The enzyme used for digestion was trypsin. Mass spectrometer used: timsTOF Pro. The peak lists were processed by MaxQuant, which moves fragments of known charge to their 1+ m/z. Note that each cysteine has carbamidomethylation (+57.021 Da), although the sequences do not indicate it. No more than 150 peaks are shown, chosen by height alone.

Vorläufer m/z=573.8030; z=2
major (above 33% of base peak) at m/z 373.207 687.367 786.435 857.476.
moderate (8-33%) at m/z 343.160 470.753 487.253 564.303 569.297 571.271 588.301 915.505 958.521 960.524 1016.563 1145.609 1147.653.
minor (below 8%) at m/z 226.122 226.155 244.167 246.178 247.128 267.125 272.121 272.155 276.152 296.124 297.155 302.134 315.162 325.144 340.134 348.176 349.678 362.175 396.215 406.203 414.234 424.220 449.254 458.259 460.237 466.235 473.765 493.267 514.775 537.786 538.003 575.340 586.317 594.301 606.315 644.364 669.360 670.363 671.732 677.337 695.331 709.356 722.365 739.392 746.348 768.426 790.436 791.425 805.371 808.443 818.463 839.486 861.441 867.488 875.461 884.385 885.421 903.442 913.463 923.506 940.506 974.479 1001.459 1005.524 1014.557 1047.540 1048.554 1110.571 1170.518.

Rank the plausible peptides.
VSDGVTKSPEK [fairly high, 85%]; none of these [very low, 15%]

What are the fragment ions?
272.121 = internal DGV, 276.152 = y2, 302.134 = b3, 373.207 = y3, 414.234 = y8-H2O^2+, 460.237 = y4, 669.360 = b7-H2O, 687.367 = b7, 1047.540 = y10

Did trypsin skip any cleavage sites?
missed=1; after K7.